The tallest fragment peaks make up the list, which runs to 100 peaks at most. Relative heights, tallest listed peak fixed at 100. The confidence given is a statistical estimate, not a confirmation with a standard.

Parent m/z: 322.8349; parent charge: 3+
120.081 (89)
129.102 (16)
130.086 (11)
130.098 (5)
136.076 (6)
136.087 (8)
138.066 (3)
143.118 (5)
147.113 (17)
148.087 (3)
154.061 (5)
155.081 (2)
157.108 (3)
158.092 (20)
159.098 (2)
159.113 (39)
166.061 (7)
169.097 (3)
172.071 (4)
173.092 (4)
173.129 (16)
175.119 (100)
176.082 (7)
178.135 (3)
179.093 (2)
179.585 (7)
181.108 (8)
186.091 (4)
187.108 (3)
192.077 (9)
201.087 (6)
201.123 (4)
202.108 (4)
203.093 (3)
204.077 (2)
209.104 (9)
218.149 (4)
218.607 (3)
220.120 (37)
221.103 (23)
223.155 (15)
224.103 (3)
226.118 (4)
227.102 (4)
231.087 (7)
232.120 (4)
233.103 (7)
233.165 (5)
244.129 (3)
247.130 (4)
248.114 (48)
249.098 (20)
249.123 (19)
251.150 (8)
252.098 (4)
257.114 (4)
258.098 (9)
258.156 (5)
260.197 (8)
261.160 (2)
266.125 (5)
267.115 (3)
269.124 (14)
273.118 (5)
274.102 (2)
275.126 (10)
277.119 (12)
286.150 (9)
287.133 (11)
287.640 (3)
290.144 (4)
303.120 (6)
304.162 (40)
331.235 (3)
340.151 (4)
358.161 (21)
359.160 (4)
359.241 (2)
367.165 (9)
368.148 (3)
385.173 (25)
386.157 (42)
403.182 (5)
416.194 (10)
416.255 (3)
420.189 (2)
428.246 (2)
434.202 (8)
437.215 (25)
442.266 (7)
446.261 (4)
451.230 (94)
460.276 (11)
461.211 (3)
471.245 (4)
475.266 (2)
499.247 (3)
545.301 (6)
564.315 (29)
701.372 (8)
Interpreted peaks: 120.081 -> imm(F) | 157.108 -> y1-H2O | 158.092 -> y1-NH3 | 175.119 -> y1 | 223.155 -> internal HI-CO | 226.118 -> y3++ | 233.165 -> internal IF-CO | 247.130 -> internal HH-CO | 248.114 -> b2-H2O | 249.098 -> b2-NH3 | 249.123 -> internal FE-CO | 251.150 -> internal HI | 261.160 -> internal IF | 266.125 -> b2 | 275.126 -> internal HH | 277.119 -> internal FE | 286.150 -> y2-H2O | 287.133 -> y2-NH3 | 304.162 -> y2 | 385.173 -> b3-H2O | 386.157 -> b3-NH3 | 403.182 -> b3 | 434.202 -> y3-NH3 | 451.230 -> y3 | 499.247 -> b4-NH3 | 564.315 -> y4 | 701.372 -> y5
Possible identities:
1) QHHIFER, probability 0.99
Chemical formula: C43H63N15O11 | Mass error: -0.3 ppm | Intensity explained: 56% | Backbone bonds with an ion: 5 of 6 | Source protein: Chaperone protein DnaJ (dnaJ, B4F2V6) | Location: 254-260 | Order not shown by the fragments: Q1-H2

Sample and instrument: Organisms in this study: Candida albicans and Proteus mirabilis HI4320. Cleavage enzyme: trypsin. What were the spectra measured on? Q Exactive HF.